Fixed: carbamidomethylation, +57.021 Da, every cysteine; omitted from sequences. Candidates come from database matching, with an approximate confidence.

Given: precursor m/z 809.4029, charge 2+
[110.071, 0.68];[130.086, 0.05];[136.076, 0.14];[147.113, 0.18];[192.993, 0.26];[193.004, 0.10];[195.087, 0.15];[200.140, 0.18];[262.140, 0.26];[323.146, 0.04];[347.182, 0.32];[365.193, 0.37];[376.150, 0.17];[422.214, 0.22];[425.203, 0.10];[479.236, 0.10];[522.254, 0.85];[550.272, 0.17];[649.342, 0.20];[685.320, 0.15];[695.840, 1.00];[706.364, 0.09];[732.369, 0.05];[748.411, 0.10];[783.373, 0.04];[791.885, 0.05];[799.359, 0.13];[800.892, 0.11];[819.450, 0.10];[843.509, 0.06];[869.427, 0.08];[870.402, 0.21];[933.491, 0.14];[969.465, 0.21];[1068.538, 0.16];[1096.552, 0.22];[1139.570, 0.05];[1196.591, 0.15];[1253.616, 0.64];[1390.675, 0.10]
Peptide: NLHGGAVVANYPYDK
Est. probability: 0.99
Modified residues: none
Molecular formula: C73H108N20O22
Calculated monoisotopic mass: 1616.7947 Da
Matched intensity: 91%
From protein: Carboxypeptidase N catalytic chain (CPN1, P15169)
Location: 214-228
Observed mass: 1616.791 Da
Fragment annotation: 110.071 is immonium H; 130.086 is y1-NH3; 136.076 is immonium Y; 147.113 is y1; 195.087 is internal HG; 200.140 is a2; 262.140 is y2; 323.146 is internal HGGA; 347.182 is b3-H2O; 365.193 is b3; 376.150 is internal PYD; 422.214 is b4; 425.203 is y3; 479.236 is b5; 522.254 is y4; 550.272 is b6; 649.342 is b7; 685.320 is y5; 695.840 is y13²⁺; 748.411 is b8; 799.359 is y6; 800.892 is precursor-NH3²⁺; 819.450 is b9; 870.402 is y7; 933.491 is b10; 969.465 is y8; 1068.538 is y9; 1096.552 is b11; 1139.570 is y10; 1196.591 is y11; 1253.616 is y12; 1390.675 is y13

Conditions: Organism: Homo sapiens. The sample: extract: depleted plasma, basic reversed-phase peptide fraction; fraction: 7. Fragmentation = HCD.